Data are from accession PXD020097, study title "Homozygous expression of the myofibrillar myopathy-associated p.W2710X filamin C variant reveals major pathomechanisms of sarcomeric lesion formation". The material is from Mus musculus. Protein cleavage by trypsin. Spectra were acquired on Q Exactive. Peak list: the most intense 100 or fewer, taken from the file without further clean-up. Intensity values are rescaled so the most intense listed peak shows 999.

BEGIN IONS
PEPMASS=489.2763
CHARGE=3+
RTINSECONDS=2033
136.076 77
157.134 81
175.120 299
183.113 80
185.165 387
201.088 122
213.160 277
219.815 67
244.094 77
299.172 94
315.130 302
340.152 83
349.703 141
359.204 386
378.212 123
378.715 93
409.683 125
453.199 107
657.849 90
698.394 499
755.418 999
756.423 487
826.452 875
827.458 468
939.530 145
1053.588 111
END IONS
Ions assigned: 175.120 [y1], 359.204 [y3], 698.394 [y6], 349.703 [y6++], 755.418 [y7], 378.212 [y7++], 826.452 [y8], 939.530 [y9], 1053.588 [y10], 213.160 [b2], 185.165 [a2], 201.088 [int. AE], 244.094 [int. EN], 299.172 [int. NLA], 315.130 [int. AEN], 378.715 [y7++ isotope], 756.423 [y7 isotope], 827.458 [y8 isotope]
Best candidate: VLAENLAGPGK[+57.0215]PSR
Confidence: favoured
Precursor neutral mass: 1464.807 Da